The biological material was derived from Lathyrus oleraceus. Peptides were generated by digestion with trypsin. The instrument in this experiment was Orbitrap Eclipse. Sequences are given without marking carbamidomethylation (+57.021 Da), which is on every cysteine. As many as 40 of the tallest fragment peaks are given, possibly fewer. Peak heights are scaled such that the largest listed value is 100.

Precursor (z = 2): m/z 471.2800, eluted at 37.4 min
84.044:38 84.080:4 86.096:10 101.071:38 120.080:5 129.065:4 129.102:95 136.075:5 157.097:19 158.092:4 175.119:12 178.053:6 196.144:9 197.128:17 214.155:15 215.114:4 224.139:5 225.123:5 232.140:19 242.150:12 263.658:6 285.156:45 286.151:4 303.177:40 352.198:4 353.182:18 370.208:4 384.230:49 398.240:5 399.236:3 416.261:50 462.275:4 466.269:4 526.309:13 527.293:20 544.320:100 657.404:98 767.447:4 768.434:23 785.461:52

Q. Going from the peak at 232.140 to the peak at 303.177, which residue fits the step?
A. A residue mass of 71.037, that of alanine (A), matches the observed gap of 71.037.

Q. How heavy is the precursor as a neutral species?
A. Result 940.545 Da; calc: (m/z − 1.00728) × 2.

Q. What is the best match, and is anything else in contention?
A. GVQIQIAGR
P(correct): 0.99

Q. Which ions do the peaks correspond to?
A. 84.044 (imm(Q-NH3)); 86.096 (imm(L/I)); 101.071 (imm(Q)); 129.065 (internal AG); 129.102 (a_2); 157.097 (b_2); 158.092 (y_1-NH3); 175.119 (y_1); 214.155 (internal QI-CO); 215.114 (y_2-NH3); 232.140 (y_2); 242.150 (internal QI); 285.156 (b_3); 286.151 (y_3-NH3); 303.177 (y_3); 370.208 (internal QIQ); 398.240 (b_4); 399.236 (y_4-NH3); 416.261 (y_4); 462.275 (precursor-H2O++); 527.293 (y_5-NH3); 544.320 (y_5); 657.404 (y_6); 767.447 (b_8); 768.434 (y_7-NH3); 785.461 (y_7)

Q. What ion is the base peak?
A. m/z 544.320 is y_5: the last 5 residues (QIAGR), charge 1+.

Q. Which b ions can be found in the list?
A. b2, b3, b4 and b8.

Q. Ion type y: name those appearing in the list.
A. y1, y2, y3, y4, y5, y6 and y7.

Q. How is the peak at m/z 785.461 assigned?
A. Ion: y_7. m/z: 785.461. Corresponds to the last 7 residues (QIQIAGR), charge 1+.